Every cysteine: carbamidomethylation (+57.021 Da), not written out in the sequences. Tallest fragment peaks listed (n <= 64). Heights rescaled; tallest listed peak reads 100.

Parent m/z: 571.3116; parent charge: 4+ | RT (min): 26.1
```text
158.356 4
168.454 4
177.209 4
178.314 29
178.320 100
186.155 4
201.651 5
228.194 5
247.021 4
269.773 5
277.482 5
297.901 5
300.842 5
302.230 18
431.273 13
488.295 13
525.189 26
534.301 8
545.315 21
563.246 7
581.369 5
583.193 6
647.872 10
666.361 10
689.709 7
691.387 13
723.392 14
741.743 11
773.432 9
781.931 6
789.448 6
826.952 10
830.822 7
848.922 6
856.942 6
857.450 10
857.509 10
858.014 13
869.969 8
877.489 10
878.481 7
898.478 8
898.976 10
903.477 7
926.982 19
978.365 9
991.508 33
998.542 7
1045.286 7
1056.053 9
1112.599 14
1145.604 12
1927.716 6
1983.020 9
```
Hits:
* RKEGGSLPPQARSERTDIATL 99%
PTMs: none
Formula: C95H164N32O33
Precursor mass error: +1.5 ppm
Share of listed intensity explained: 40%
Bond coverage: 12 of 20
Protein: Basement membrane-specific heparan sulfate proteoglycan core protein (HSPG2, P98160)
Residues: 1990-2010
Protein's organism: Homo sapiens
Neutral mass: 2281.217 Da
Assignments:
* 789.448 = y7
* 773.432 = z7
* 1145.604 = z10 +RSE
* 869.969 = z16(2+)
* 898.478 = z17(2+) +G
* 926.982 = z18(2+) +G
* 991.508 = z19(2+) +E
* 302.230 = c2 +RK
* 431.273 = c3 +E
* 488.295 = c4 +G
* 545.315 = c5 +G
* 534.301 = c10(2+)
* 647.872 = c12(2+) +AR
* 691.387 = c13(2+) +S
* 998.542 = c18(2+)
* 689.709 = c19(3+) +A
* 723.392 = c20(3+) +T
* 903.477 = z8+H
* 1983.020 = z19+H
* 898.976 = z17(2+) isotope

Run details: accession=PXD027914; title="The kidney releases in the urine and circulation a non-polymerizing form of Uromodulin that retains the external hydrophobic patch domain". The sample derives from Homo sapiens. Conditions of this sample: method: Orbitrap Fusion Lumos, chymotrypsin digest, EThcD. Enzyme: chymotrypsin. Peptide fragmentation: EThcD.